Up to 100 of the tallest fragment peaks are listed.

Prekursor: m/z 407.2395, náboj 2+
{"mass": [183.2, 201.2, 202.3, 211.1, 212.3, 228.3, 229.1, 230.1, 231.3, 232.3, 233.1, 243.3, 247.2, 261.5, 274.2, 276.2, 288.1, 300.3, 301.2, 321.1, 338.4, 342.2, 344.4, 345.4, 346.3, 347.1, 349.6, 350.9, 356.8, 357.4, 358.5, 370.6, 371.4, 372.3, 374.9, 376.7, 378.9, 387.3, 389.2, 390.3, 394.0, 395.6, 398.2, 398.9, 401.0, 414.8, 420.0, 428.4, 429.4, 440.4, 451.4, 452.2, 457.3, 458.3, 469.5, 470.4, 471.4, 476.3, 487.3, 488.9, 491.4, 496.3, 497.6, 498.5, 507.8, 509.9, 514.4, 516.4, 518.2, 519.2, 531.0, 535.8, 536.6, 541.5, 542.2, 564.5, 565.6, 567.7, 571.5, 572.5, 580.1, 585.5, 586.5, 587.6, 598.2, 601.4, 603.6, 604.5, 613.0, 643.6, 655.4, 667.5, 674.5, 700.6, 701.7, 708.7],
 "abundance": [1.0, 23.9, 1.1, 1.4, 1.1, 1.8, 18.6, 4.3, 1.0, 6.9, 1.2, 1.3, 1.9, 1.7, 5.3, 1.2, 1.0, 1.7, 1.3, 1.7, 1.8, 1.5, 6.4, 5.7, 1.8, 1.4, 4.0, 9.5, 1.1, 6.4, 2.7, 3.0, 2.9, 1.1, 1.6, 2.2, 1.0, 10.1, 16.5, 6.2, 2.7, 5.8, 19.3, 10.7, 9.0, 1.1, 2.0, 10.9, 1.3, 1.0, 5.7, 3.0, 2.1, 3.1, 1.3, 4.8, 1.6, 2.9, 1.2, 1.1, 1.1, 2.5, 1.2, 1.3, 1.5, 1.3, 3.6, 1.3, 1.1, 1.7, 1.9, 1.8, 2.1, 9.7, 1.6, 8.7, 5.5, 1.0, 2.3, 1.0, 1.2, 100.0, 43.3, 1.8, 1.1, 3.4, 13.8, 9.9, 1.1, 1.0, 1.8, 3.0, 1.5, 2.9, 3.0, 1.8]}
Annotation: {"y3": 357.4, "y4": 470.4, "y5": 585.5, "b2": 229.1, "b3": 344.4, "b4": 457.3, "b6": 667.5, "a2": 201.2, "precursor-H2O^2": 398.2, "y4 M+1": 471.4, "y5 M+1": 586.5}
Assignment: DLDLPLK, probability 90%
PTMs: none; Molecular formula: C37H64N8O12; Theoretical neutral mass: 812.4644 Da; Precursor mass error: +0.1 ppm; Bonds covered: 4 of 6; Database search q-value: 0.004; Order taken from the database: D1-L2, P5-L6

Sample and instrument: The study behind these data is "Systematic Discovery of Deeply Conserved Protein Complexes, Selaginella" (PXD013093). Taxon: Selaginella moellendorffii. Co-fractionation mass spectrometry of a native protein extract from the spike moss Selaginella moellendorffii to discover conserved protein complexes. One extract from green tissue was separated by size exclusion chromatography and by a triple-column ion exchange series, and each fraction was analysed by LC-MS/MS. Sample details: run type: fraction series; material: green tissue; extract: native protein extract, size exclusion chromatography; fraction: SEC fraction 04. The sample was digested using trypsin. The mass spectrometer was Orbitrap Fusion Lumos. Fragment m/z values are accurate only to about 0.5.